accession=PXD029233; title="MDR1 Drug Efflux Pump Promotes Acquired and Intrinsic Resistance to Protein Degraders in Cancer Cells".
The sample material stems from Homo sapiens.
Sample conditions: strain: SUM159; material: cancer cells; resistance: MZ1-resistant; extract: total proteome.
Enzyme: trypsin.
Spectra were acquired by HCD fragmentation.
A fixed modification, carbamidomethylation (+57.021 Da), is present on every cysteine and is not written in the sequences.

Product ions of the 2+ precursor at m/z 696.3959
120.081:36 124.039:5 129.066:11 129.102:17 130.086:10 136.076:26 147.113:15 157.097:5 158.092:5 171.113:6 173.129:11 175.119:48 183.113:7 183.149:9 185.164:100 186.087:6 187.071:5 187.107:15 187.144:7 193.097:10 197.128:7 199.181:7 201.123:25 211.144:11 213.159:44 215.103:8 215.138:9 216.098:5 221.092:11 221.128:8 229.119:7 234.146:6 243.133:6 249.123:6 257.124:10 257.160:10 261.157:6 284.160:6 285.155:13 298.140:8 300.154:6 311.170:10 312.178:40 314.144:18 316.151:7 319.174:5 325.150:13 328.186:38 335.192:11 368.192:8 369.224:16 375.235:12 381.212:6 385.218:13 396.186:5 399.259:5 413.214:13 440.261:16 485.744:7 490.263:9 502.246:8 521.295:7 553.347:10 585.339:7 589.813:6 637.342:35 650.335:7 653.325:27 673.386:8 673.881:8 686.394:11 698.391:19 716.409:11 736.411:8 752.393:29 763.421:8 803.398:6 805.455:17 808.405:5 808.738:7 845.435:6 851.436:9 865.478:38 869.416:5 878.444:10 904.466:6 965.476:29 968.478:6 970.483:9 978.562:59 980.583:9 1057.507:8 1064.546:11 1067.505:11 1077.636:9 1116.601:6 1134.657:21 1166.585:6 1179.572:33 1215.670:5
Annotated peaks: 175.119 y1; 375.235 y3; 490.263 y4; 653.325 y5; 752.393 y6; 865.478 y7; 978.562 y8; 1077.636 y9; 1134.657 y10; 129.066 b2; 257.124 b3; 314.144 b4; 413.214 b5; 158.092 y1-NH3; 396.186 b5-NH3; 385.218 a5; 285.155 internal QGV; 298.140 internal DVT-H2O; 316.151 internal DVT; 136.076 Y immonium
Proposed peptide: GAQGVILVYDVTR via the M+1 peak
Match confidence: 0.90
Chemical formula: C62H103N17O19; Monoisotopic mass: 1389.7616 Da; Cleavages seen: 10 of 12; Observed mass: 1390.777 Da (M+1 peak)